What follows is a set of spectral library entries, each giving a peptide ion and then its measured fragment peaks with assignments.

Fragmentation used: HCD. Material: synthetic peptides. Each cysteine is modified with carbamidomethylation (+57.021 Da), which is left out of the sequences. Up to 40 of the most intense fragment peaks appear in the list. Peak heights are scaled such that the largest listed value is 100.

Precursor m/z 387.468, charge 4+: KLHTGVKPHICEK
110.071  30 (imm. H)
129.102  42 (y1-H2O)
130.086  14 (y1-NH3)
147.112  16 (y1)
175.119  12
251.149  20 (int. LH)
267.984  11
327.858  11
327.919  18
372.203  9
378.710  81
378.960  79
381.543  11
382.965  18 (prec-H2O⁴⁺)
383.211  100 (prec-NH3⁴⁺)
383.462  59 (prec-NH3⁴⁺ M+1)
390.207  11 (y10³⁺)
392.195  10 (y6²⁺)
426.744  10
429.896  15
435.896  10 (y11³⁺)
436.184  17 (y3)
436.240  10
456.241  12 (y7²⁺)
461.907  11
463.756  11
467.589  25 (b12³⁺)
467.916  15
468.256  13
473.590  24 (y12³⁺)
474.253  9
491.286  11 (b9-NH3²⁺)
516.274  10
534.288  15 (y9²⁺)
584.812  19 (y10²⁺)
783.382  17 (y6)
1004.939  10
1180.712  11
1273.760  9
1454.855  9
Match confidence: confident

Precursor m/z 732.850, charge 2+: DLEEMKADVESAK
129.102  54 (y1-H2O)
130.085  16 (y1-NH3)
147.113  31 (y1)
175.117  10
201.123  100 (a2)
218.147  22 (y2)
229.119  66 (b2)
229.145  8
259.094  35 (int. EE)
305.183  35 (y3)
358.159  31 (b3)
434.224  12 (y4)
487.203  41 (b4)
533.292  31 (y5)
545.258  26 (y10-H2O²⁺)
554.271  14 (y10²⁺)
609.785  14 (y11-H2O²⁺)
610.277  14 (y11-NH3²⁺)
618.795  36 (y11²⁺)
648.307  19 (y6)
675.319  26
700.858  11
701.347  20 (y7-H2O)
701.829  8
702.320  8 (y7-NH3)
719.354  63 (y7)
720.348  16
723.840  24 (prec-H2O²⁺)
724.832  18
836.740  8
844.881  9
847.455  41 (y8)
932.390  19 (b8)
978.488  57 (y9)
979.477  23
1089.500  9
1107.519  28 (y10)
1109.557  8
1219.523  10
1236.553  22 (y11)
Match confidence: confident

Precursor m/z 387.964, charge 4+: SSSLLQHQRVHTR
102.055  8
110.070  3 (imm. H)
129.066  10
129.101  4
147.076  28 (a2)
157.060  3 (b2-H2O)
173.128  29 (int. SL-CO)
175.071  14 (b2)
175.119  7 (y1)
199.180  4
201.123  12 (int. SL)
270.143  6
311.841  4 (y7³⁺)
334.699  3 (y5²⁺)
348.857  5
357.201  4
378.958  4
380.544  3
392.223  18 (y9³⁺)
398.730  15 (y6²⁺)
429.918  17 (y10³⁺)
452.925  4
453.254  5
458.745  4 (y7-NH3²⁺)
458.928  36 (y11³⁺)
467.259  42 (y7²⁺)
475.933  10
476.264  10
481.936  7
487.940  22 (y12³⁺)
491.268  6
522.281  4 (y8-H2O²⁺)
522.777  10 (y8-NH3²⁺)
531.289  53 (y8²⁺)
570.313  4
579.321  8 (y9-NH3²⁺)
587.831  100 (y9²⁺)
635.869  3
644.373  21 (y10²⁺)
687.889  4 (y11²⁺)
Match confidence: confident

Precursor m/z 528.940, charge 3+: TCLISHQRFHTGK
119.082  12
129.102  4 (y1-H2O)
204.133  2 (y2)
227.047  4
234.090  5 (a2)
262.085  27 (b2)
284.159  5
305.182  3 (y3)
375.169  8 (b3)
437.232  2
456.899  2
489.255  3
489.585  3
494.254  2
495.258  17 (y12³⁺)
505.766  4 (y8²⁺)
508.588  4
508.920  4
514.262  2
517.269  2
519.787  8
520.282  6
522.937  24 (prec-H2O³⁺)
540.273  3 (y9-H2O²⁺)
549.284  22 (y9²⁺)
588.299  4
596.821  5 (y10-H2O²⁺)
605.825  39 (y10²⁺)
626.823  2
641.366  3
653.363  12 (y11-H2O²⁺)
662.367  100 (y11²⁺)
684.843  2
719.857  3 (b12²⁺)
728.859  3
729.361  4
733.375  2 (y12-H2O²⁺)
733.879  3 (y12-H2O²⁺ M+1)
742.381  22 (y12²⁺)
829.436  2
Match confidence: confident

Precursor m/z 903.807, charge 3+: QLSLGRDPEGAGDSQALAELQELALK
147.113  12 (y1)
197.128  13
214.155  33 (a2)
242.150  25 (b2)
260.197  15 (y2)
331.234  25 (y3)
444.318  13 (y4)
573.361  15 (y5)
639.807  16 (b13-H2O²⁺)
683.324  14 (b14-H2O²⁺)
683.821  14 (b14-NH3²⁺)
691.836  12
692.333  13 (b14²⁺)
701.419  24 (y6)
738.347  10
738.845  11
747.352  28 (b15-H2O²⁺)
753.391  11 (b7-NH3)
756.354  17 (b15²⁺)
770.416  15 (b7)
774.359  10
782.871  31 (b16-H2O²⁺)
783.367  51 (b16-NH3²⁺)
791.876  46 (b16²⁺)
814.503  33 (y7)
839.412  12 (b17-H2O²⁺)
848.417  10 (b17²⁺)
883.937  10 (b18²⁺)
892.131  11
897.803  33 (prec-H2O³⁺)
943.546  52 (y8)
979.483  15 (b9-NH3)
996.503  14 (b9)
1014.583  100 (y9)
1107.542  13 (b11-NH3)
1124.569  13 (b11)
1127.667  58 (y10)
1198.704  38 (y11)
1234.635  23 (y24²⁺)
1296.618  11 (b13)
Match confidence: confident

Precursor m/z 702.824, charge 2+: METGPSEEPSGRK
104.052  11 (imm. M)
141.185  11
196.321  17
233.094  37 (a2)
237.700  19
261.089  65 (b2)
319.336  19
324.591  19
379.743  20
471.995  18
493.747  98 (y9²⁺)
522.262  41 (y10²⁺)
544.319  81 (y5)
572.785  100 (y11²⁺)
602.329  23
673.367  24 (y6)
693.812  31 (prec-H2O²⁺)
780.862  21
802.419  32 (y7)
833.005  22
858.182  21
870.220  22
903.853  20
967.808  22
986.493  78 (y9)
1043.530  35 (y10)
1083.608  20
1144.553  46 (y11)
1250.831  22
1274.592  22
1382.959  25
Match confidence: confident